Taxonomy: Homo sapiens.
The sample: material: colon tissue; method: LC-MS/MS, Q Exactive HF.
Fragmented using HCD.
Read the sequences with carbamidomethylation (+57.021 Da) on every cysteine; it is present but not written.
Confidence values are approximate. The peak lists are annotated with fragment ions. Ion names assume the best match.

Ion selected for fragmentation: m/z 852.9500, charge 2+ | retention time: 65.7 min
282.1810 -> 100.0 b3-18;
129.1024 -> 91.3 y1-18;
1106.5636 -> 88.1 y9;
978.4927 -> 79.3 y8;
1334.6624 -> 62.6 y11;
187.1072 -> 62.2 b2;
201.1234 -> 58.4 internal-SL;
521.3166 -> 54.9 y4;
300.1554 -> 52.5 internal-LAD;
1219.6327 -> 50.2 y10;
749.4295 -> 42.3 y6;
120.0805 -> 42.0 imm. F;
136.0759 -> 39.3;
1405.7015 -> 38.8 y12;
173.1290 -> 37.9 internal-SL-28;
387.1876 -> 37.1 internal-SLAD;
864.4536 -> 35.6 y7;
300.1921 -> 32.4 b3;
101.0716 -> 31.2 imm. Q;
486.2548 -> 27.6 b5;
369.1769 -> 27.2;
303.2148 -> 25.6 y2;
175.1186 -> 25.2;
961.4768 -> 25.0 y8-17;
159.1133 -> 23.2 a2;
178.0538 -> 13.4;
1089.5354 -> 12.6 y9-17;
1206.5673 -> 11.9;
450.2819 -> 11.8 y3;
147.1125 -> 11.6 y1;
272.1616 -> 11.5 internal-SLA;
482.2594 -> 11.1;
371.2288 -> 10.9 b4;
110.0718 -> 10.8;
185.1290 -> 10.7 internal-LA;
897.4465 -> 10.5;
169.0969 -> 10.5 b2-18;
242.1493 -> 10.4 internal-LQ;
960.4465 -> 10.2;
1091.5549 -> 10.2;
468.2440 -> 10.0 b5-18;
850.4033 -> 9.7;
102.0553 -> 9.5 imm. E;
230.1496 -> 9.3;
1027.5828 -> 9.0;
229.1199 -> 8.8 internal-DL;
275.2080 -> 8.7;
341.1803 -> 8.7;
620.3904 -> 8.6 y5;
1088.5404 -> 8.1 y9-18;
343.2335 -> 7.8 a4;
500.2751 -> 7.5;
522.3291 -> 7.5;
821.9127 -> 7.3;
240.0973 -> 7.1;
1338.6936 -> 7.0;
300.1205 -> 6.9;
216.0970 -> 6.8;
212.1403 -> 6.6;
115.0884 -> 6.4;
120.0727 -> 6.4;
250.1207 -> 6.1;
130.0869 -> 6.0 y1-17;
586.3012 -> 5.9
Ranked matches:
- VSLADLQNDEVAFRK [near certain]
Calculated mass: 1703.8842 Da; Mass error: +0.7 ppm; Backbone bonds with an ion: 13 of 14; Precursor neutral mass: 1703.885 Da